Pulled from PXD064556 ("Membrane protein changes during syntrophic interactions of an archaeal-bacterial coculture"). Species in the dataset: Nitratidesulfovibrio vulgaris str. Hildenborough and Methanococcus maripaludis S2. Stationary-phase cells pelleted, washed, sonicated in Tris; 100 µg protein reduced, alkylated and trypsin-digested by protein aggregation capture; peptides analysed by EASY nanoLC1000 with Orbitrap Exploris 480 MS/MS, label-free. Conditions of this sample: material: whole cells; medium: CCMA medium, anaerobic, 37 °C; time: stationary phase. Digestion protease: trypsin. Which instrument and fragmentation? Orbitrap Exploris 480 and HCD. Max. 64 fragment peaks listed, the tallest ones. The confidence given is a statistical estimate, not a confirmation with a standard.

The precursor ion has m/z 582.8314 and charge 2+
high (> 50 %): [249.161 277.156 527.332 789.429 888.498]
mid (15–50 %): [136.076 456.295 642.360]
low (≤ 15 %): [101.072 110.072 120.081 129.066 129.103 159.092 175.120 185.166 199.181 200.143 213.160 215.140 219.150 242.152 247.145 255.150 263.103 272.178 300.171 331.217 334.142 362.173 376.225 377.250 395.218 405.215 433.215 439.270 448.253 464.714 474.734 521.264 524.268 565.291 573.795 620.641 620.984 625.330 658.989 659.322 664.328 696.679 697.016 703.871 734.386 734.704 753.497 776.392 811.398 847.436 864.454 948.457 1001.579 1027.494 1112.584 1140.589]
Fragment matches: {"175.120": "y1+ +R", "456.295": "y4+ +PAL", "527.332": "y5+ +A", "642.360": "y6+ +D", "789.429": "y7+ +F", "395.218": "y7++", "888.498": "y8+ +V", "1001.579": "y9+ +I", "277.156": "b2+ +YI", "376.225": "b3+ +V", "439.270": "y4-NH3+", "625.330": "y6-NH3+", "249.161": "a2+", "185.166": "IV-CO internal", "213.160": "IV internal", "219.150": "VF-CO internal", "247.145": "VF internal", "263.103": "FD internal", "334.142": "FDA internal", "362.173": "VFD internal", "120.081": "immonium F", "136.076": "immonium Y"}
Best hit: YIVFDAPALR
Match confidence: confident
Molecular formula: C56H85N13O14
Theoretical neutral mass: 1163.6339 Da
Mass error: +12.3 ppm
Matched intensity: 84%
Bonds covered: 7 of 9
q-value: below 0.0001
Protein: Aminotransferase, DegT/DnrJ/EryC1/StrS family (DVU_3005, Q726V1)
Residues: 277-286
Protein's organism: Nitratidesulfovibrio vulgaris
Order not shown by the fragments: P7-L9
Probable co-eluting peptide: GALLDYLRDAGHVHFTDTTAR/4 at m/z 583.05, with b2+ 129.066, b3+ 242.152, y4+ 448.253, y6+ 664.328, y7+ 811.398, y8+ 948.457